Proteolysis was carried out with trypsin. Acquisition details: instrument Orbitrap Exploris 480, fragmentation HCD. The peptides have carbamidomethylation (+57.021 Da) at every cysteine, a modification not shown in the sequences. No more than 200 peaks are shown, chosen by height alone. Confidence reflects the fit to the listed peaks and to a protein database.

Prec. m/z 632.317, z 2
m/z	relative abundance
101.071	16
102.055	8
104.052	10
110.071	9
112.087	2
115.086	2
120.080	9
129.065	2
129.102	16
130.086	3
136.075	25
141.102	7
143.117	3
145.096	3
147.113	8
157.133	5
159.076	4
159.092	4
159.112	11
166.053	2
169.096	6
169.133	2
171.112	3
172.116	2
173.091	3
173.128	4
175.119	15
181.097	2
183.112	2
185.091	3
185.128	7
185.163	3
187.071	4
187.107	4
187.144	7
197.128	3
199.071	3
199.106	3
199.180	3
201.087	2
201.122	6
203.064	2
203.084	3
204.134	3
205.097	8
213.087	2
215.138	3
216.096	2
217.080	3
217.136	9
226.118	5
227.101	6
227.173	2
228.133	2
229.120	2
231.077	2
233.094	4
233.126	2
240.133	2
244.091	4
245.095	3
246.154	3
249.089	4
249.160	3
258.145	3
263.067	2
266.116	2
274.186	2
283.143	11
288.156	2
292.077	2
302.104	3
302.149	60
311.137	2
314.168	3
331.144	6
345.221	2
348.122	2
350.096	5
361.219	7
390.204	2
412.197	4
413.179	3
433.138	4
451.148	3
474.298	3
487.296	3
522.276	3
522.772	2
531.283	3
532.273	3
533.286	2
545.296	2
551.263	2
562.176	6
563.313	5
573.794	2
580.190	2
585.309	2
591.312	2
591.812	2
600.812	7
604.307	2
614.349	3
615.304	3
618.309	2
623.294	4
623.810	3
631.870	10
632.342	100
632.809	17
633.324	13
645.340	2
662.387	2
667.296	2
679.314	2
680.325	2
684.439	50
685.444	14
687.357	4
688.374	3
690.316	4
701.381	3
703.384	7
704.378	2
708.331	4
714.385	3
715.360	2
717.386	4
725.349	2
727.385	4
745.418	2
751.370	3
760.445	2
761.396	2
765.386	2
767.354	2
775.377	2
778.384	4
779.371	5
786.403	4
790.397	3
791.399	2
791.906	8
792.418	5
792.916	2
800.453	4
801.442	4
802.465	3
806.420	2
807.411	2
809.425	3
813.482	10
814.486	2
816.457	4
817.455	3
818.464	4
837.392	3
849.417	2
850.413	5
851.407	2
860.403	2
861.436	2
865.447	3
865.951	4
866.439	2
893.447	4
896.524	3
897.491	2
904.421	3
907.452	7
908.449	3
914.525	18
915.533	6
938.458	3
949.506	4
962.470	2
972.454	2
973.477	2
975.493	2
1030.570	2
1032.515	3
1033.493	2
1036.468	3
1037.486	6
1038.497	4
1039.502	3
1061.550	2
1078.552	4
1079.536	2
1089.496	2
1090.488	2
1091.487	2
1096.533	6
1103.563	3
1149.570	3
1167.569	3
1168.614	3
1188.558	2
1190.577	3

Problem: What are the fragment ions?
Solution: 102.055 = immonium E | 104.052 = immonium M | 112.087 = immonium R-17 | 175.119 = y1 | 203.064 = b2 | 274.186 = y2 | 350.096 = b3 | 361.219 = y3 | 433.138 = b4-18 | 451.148 = b4 | 474.298 = y4 | 522.276 = y9-18^2+ | 531.283 = y9^2+ | 562.176 = b5-18 | 580.190 = b5 | 623.810 = p-17^2+ | 684.439 = y6 | 685.444 = y6 M+1 | 813.482 = y7 | 814.486 = y7 M+1 | 896.524 = y8-18 | 897.491 = y8-17 | 914.525 = y8 | 915.533 = y8 M+1 | 1061.550 = y9 | 1089.496 = b10

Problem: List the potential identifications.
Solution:
1. SDM(ox)TEPLLSVR (0.99)
Probable co-eluting peptide: YFEERPPIASTDALQR/3 at m/z 631.65, with 311.137 = b2 | 487.296 = y4 | 790.397 = y7 | 861.436 = y8 | 1032.515 = b8 | 1190.577 = b10